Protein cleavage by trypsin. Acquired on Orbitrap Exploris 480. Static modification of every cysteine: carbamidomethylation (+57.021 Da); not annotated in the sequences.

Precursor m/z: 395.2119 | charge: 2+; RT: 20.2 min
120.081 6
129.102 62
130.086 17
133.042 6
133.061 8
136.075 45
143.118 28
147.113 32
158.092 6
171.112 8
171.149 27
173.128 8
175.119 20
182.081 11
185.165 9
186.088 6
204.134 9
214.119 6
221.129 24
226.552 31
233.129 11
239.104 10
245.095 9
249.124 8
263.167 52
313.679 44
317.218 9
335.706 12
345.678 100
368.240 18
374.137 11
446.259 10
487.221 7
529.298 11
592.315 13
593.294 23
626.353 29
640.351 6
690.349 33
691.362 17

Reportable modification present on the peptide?
Yes. Modification(s): oxidation on M3.

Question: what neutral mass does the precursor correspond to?
In daltons, 788.409, from (m/z − 1.00728) × 2.

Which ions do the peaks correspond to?
147.113 -> y1, 204.134 -> y2, 317.218 -> y3, 446.259 -> y4, 593.294 -> y5, 690.349 -> y6, 345.678 -> y6++, 129.102 -> y1-H2O, 130.086 -> y1-NH3, 529.298 -> y5-CH4SO, 626.353 -> y6-CH4SO, 313.679 -> y6-CH4SO++, 374.137 -> int PM(ox)E, 487.221 -> int PM(ox)EL

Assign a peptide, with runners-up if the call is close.
VPM(ox)ELGK (confidence 0.99)

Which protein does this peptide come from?
Peptidase family protein (Ferpe_1936, H9UEP2), residues 236 to 242.